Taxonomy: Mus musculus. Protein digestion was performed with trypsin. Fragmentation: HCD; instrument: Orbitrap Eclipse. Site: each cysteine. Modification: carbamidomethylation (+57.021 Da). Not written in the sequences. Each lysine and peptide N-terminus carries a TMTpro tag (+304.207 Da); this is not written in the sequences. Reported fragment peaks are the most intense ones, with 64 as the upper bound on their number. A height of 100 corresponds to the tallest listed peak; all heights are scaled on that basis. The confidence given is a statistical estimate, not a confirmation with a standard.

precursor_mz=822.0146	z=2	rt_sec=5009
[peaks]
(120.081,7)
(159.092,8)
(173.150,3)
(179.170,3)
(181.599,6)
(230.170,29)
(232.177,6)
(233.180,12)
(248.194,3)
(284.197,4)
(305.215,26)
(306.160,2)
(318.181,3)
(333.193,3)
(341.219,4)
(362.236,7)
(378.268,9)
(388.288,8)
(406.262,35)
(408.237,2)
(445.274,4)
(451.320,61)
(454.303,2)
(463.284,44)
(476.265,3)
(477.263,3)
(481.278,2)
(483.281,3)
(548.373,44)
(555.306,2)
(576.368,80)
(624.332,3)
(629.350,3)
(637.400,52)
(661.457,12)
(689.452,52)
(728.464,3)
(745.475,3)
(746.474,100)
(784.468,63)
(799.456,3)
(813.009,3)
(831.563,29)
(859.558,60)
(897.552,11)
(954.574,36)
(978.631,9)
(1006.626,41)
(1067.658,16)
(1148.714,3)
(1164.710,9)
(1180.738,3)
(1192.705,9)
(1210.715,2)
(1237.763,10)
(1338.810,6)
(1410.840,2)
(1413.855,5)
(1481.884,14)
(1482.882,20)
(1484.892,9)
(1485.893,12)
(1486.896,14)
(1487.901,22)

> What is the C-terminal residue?
Lysine, symbol K.

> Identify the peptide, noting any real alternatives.
TGLLGIFWK (prob. 0.99)

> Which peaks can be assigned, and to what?
y1: 451.320
y2: 637.400
y3: 784.468
y4: 897.552
y5: 954.574
y6: 1067.658
y7: 1180.738
y8: 1237.763
b1: 406.262
b2: 463.284
b3: 576.368
b4: 689.452
b5: 746.474
b6: 859.558
b7: 1006.626
b8: 1192.705
b2-18: 445.274
b5-18: 728.464
a1: 378.268
a3: 548.373
a4: 661.457
a6: 831.563
a7: 978.631
a8: 1164.710
p-18^2: 813.009
internal GLL: 284.197
internal GIF: 318.181
internal GLLG: 341.219
imm. F: 120.081
imm. W: 159.092
whole tag: 305.215

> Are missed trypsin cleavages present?
Missed sites: 0.

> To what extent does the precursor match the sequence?
Theory gives m/z 822.0124; the error is then +2.6 ppm.

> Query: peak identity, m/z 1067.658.
At m/z 1067.658: y6, corresponding to the last 6 residues (LGIFWK), charge 1+.